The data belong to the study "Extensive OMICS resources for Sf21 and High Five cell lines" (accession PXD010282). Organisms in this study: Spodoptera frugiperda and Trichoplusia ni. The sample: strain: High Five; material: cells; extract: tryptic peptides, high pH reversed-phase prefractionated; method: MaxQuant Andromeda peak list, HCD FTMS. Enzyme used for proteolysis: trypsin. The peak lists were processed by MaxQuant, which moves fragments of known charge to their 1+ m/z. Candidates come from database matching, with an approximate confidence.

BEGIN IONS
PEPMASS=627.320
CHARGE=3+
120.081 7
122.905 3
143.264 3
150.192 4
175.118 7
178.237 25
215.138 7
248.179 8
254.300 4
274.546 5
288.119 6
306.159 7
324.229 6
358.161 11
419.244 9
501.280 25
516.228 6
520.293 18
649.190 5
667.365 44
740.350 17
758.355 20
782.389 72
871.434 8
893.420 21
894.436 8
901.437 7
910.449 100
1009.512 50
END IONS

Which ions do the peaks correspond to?
120.081 imm F, 175.118 y1+, 215.138 a2+, 288.119 int SEA, 306.159 y2+, 358.161 b3+, 419.244 y3+, 520.293 y4+, 667.365 y5+, 740.350 b7-H2O+, 758.355 b7+, 782.389 y6+, 871.434 b8+, 893.420 y7-NH3+, 910.449 y7+, 1009.512 y8+

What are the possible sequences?
1. LEDLSEAIVQDFTLMR | 0.99